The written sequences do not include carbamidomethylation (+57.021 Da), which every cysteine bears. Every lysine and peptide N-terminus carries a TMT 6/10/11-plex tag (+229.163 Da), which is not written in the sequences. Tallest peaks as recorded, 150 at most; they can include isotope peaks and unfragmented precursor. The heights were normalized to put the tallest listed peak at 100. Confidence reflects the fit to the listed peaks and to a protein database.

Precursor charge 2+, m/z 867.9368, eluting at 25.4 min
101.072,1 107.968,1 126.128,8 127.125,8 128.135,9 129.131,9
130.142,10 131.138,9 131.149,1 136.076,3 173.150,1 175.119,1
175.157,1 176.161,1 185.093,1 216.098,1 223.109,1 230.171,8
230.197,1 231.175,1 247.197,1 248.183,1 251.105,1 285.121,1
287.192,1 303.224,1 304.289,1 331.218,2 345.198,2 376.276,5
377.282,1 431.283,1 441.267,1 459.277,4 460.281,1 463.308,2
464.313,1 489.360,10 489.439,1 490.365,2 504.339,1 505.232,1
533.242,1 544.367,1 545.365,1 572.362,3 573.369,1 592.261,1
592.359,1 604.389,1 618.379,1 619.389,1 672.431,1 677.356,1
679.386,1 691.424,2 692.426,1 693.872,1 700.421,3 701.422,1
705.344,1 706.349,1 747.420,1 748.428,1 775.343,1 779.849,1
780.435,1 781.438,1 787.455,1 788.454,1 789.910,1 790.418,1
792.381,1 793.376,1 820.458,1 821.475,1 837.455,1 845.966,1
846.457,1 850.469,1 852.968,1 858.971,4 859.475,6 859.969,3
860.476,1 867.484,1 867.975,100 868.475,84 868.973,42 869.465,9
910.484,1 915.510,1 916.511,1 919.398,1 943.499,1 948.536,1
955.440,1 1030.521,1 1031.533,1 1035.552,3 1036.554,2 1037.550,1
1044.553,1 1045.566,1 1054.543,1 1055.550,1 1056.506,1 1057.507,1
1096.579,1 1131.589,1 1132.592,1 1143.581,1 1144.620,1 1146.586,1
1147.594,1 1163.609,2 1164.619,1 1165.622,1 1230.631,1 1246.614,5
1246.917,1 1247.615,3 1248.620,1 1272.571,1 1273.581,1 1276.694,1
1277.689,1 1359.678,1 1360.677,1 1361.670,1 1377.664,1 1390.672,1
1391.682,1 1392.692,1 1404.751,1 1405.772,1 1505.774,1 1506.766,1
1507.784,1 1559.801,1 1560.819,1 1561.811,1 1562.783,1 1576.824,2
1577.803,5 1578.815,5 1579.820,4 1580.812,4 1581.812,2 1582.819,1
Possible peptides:
1) DCSLSYTSESK (secure, 99%)
Modified residues: only the fixed ones; Formula: C67[13C]8H121N15[15N]2O27S; Theoretical neutral mass: 1733.8548 Da; Precursor error: +2.5 ppm; Intensity explained: 20%; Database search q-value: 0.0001; From protein: Fibulin-1 (Fbln1, D3ZQ25); Protein positions: 49-59; Species: Rattus norvegicus; Measured neutral mass: 1733.859 Da; Order not fixed by the main ion series: none
Assigned peaks: 130.142 tag reporter, 131.138 tag reporter, 128.135 tag reporter, 129.131 tag reporter, 126.128 tag reporter, 127.125 tag reporter, 230.171 tag ion, 376.276 y1, 136.076 Imm-Y, 463.308 y2, 345.198 b1, 1030.521 y7, 705.344 b4, 780.435 y5, 679.386 y4, 1056.506 b7, 943.499 y6, 792.381 b5, 1390.672 y10, 377.282 y1+i, 1031.533 y7+i, 592.261 b3, 505.232 b2, 231.175 tag ion+i, 1391.682 y10+i, 781.438 y5+i, 1272.571 b9, 1273.581 b9+i, 955.440 b6, 1230.631 y9, 706.349 b4+i, 592.359 y3, 464.313 y2+i, 131.149 tag reporter, 1057.507 b7+i, 1392.692 y10+2i
Probably co-isolated: TQIQSQESDLK, 2+, precursor 867.99. Ions: 459.277 b2, 489.360 y2, 572.362 b3, 604.389 y3, 691.424 y4, 700.421 b4, 787.455 b5, 820.458 y5, 915.510 b6, 1035.552 y7, 1044.553 b7, 1131.589 b8, 1163.609 y8, 1246.614 b9, 1276.694 y9, 1404.751 y10

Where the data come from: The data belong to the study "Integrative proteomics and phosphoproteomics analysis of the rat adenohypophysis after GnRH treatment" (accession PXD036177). Sample species: Rattus norvegicus. The sample: material: adenohypophysis; multiplexed conditions: negative control and GnRH (gonadorelin) treated. Proteins were cut into peptides with trypsin. Which instrument and fragmentation? Q Exactive HF and HCD.